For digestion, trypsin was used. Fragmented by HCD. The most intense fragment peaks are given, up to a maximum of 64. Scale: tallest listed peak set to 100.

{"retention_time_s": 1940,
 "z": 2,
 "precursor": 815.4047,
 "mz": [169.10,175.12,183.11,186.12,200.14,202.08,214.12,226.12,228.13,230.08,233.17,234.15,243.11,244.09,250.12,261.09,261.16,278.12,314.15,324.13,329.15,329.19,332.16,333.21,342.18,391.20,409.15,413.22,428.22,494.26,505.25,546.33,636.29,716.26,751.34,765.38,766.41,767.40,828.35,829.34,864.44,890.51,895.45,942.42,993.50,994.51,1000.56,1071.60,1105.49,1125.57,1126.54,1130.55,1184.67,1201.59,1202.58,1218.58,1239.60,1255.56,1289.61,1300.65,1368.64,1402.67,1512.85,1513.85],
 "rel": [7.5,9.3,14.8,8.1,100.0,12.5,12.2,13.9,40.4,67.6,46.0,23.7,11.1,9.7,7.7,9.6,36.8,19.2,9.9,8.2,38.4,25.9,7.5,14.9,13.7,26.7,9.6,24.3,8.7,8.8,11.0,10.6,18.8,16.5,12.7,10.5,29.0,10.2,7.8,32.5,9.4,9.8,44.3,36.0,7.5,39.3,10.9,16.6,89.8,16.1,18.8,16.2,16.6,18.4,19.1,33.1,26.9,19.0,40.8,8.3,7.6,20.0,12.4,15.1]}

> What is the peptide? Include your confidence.
NLYNMVEGYNVVSK, probability 0.99

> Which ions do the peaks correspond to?
200.14 (a2), 895.45 (y8), 228.13 (b2), 994.51 (y9), 766.41 (y7), 1239.60 (y11), 391.20 (b3), 234.15 (y2), 1402.67 (y12), 1125.57 (y10), 333.21 (y3), 505.25 (b4), 546.33 (y5), 409.15 (internal-YNM)